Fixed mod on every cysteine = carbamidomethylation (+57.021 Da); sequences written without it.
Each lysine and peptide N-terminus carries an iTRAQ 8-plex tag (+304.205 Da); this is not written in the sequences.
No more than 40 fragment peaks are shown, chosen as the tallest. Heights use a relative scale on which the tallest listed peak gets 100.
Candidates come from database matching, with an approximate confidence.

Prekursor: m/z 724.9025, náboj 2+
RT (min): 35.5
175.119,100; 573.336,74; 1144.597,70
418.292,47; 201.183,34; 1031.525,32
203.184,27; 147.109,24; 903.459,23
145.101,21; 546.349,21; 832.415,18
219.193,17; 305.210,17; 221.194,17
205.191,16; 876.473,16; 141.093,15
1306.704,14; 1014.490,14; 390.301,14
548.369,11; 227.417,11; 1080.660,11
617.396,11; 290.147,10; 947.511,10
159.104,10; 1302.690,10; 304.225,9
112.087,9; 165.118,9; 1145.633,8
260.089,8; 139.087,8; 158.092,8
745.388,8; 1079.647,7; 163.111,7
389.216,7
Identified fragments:
175.12 y_1 +R
290.15 y_2 +D
389.22 y_3 +V
573.34 y_5 +AL
745.39 y_7 +GD
832.42 y_8 +S
903.46 y_9 +A
1031.53 y_10 +Q
418.29 b_1 +L
546.35 b_2 +Q
617.40 b_3 +A
876.47 b_6 +SGD
947.51 b_7 +A
158.09 y_1-NH3
1014.49 y_10-NH3
390.30 a_1
260.09 int. SGD
112.09 imm. R-NH3
Shortlist:
1. LQASGDALVDR: 0.99
Modifications: only the fixed ones; Elemental formula: C54[13C]7H105N18[15N]O21; Theoretical neutral mass: 1447.7938 Da; Precursor error: -2.3 ppm; Explained intensity: 53%; Backbone bonds with an ion: 9 of 10; Neutral mass: 1447.790 Da

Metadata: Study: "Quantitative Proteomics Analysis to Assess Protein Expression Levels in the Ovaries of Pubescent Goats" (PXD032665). The sample was sourced from Capra hircus. Sample conditions: strain: Anhui white goat; material: ovary; itraq mix: prepubertal and pubertal ovaries. Digestion enzyme: trypsin. MS/MS acquired on Q Exactive HF.